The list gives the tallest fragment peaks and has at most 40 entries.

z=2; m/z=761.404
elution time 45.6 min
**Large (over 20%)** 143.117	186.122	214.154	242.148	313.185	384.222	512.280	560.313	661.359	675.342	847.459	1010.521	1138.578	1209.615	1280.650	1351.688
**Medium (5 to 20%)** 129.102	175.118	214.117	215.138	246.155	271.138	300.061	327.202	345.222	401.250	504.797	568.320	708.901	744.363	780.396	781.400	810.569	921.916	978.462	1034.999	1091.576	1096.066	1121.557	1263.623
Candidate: [Carbamidomethyl]-IAAAQYSVTGSAVAR [85%]
Mods: carbamidomethylation on the N-terminus
Matched intensity: 86%
Source protein: Clathrin coat assembly protein AP180 (SNAP91, O60641)
Species: Homo sapiens
Measured neutral mass: 1520.793 Da
Ions assigned: a1 (143.12); y1 (175.12); internal AAA (214.12); a2 (214.15); b2 (242.15); y2 (246.16); internal AAQ (271.14); b3 (313.19); y3 (345.22); b4 (384.22); b5 (512.28); y6 (560.31); y7 (661.36); b6 (675.34); b7-H2O (744.36); y9 (847.46); y10 (1010.52); y11-NH3 (1121.56); y11 (1138.58); y12 (1209.62); y13-NH3 (1263.62); y13 (1280.65); y14 (1351.69)

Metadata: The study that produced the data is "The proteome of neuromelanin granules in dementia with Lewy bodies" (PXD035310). Sample origin: Homo sapiens. Proteins were proteolysed with trypsin. Mass spectrometer: Orbitrap Fusion Lumos. Fragmentation method: HCD.